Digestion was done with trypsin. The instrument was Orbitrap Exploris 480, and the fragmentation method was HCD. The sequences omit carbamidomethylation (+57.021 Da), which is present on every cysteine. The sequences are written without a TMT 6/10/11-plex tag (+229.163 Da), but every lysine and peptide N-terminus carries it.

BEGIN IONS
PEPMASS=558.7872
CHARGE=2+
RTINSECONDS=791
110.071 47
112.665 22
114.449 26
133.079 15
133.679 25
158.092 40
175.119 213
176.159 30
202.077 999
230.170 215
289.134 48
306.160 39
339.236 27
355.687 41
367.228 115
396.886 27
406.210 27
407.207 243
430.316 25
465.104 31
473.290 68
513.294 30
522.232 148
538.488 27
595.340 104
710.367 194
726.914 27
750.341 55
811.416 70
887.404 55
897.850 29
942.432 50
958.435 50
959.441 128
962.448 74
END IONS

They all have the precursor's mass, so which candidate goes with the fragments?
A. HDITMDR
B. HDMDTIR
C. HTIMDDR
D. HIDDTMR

D (HIDDTMR). For the b and y ions, the match counts are 5 for A, 3 for B, 3 for C and 11 for D.

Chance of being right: 95%
Fragment matches: 110.07 [immonium H]; 158.09 [y(1)-NH3]; 175.12 [y(1)]; 230.17 [tag ion]; 289.13 [y(2)-NH3]; 306.16 [y(2)]; 339.24 [a(1)]; 355.69 [b(4)²⁺]; 367.23 [b(1)]; 406.21 [b(5)²⁺]; 407.21 [y(3)]; 522.23 [y(4)]; 595.34 [b(3)]; 710.37 [b(4)]; 750.34 [y(6)]; 811.42 [b(5)]